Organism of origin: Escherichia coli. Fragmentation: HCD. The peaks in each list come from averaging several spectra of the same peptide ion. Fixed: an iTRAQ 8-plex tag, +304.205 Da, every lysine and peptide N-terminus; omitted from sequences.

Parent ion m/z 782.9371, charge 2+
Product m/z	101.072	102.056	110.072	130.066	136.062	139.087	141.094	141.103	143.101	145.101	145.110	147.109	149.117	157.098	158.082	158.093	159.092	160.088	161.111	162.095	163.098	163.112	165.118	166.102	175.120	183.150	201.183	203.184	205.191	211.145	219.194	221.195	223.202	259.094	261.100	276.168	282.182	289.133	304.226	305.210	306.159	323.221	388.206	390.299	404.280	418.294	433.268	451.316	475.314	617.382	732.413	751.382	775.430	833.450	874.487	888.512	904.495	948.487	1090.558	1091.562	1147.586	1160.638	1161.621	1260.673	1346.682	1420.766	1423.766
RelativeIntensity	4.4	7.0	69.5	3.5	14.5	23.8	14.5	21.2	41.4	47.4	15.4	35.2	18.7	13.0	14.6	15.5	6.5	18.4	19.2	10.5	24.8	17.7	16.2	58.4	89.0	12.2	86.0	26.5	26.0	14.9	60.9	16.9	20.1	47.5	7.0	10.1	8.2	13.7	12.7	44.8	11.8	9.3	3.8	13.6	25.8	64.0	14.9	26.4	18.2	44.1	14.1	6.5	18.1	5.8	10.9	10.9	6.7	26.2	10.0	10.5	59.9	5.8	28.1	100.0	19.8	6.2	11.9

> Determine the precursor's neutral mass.
Evaluating 2 × (m/z − 1.00728) gives 1563.860 Da.

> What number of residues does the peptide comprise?
12 residues long.

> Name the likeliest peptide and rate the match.
LGGEATDIVVMR
Match confidence: near certain
Also possible: nothing close

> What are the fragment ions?
102.056 imm(E); 158.093 y_1-NH3+; 175.120 y_1+; 289.133 y_2-NH3+; 305.210 intact tag; 306.159 y_2+; 388.206 y_3-NH3+; 390.299 a_1+; 418.294 b_1+; 475.314 b_2+; 617.382 y_5+; 732.413 b_5+; 833.450 b_6+; 904.495 y_8+; 948.487 b_7+; 1090.558 y_10+; 1091.562 y_10+ 13C; 1147.586 y_11+; 1160.638 b_9+

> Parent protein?
Glutamate decarboxylase alpha (gadA, P69908), residues 411 to 422 (not unique: other genes encoding it, 1).

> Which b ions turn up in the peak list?
b1, b2, b5, b6, b7 and b9.

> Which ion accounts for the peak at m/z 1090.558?
m/z 1090.558 is y_10+: the last 10 residues (GEATDIVVMR), charge 1+.